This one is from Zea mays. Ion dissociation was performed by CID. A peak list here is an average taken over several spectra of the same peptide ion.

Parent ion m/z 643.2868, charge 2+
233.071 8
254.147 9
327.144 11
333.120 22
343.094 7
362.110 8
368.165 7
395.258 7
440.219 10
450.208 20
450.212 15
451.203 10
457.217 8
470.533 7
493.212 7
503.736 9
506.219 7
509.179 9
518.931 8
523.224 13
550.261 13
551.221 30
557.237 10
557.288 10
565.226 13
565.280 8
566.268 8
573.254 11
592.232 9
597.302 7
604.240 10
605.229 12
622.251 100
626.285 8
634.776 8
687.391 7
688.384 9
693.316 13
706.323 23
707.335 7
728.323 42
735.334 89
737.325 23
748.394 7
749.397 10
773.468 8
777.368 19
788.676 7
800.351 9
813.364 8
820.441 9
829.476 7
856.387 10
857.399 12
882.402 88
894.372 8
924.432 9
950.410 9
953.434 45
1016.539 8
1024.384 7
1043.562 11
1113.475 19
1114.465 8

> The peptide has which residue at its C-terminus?
R = arginine.

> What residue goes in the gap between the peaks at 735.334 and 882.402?
The interval measures 147.068 and matches phenylalanine (F), residue mass 147.068.

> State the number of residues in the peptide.
12 residues in total.

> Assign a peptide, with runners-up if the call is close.
TAC(cam)AFLGDGMSR
Match confidence: 99%

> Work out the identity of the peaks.
450.212: y4+
565.226: y5+
622.251: y6+
735.334: y7+
368.165: y7++
882.402: y8+
953.434: y9+
1113.475: y10+
557.237: y10++
333.120: b3+
551.221: b5+
1024.384: b10+
604.240: y6-H2O+
605.229: y6-NH3+
523.224: a5+
634.776: p-NH3++
1114.465: y10+ iso1

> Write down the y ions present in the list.
y4, y5, y6, y7, y8, y9 and y10.

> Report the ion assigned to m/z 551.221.
The peak at m/z 551.221 is the ion b5+, which here means the first 5 residues (TACAF), charge 1+.

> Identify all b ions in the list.
b3, b5 and b10.

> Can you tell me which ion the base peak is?
It is y6+ at m/z 622.251: the last 6 residues (GDGMSR), charge 1+.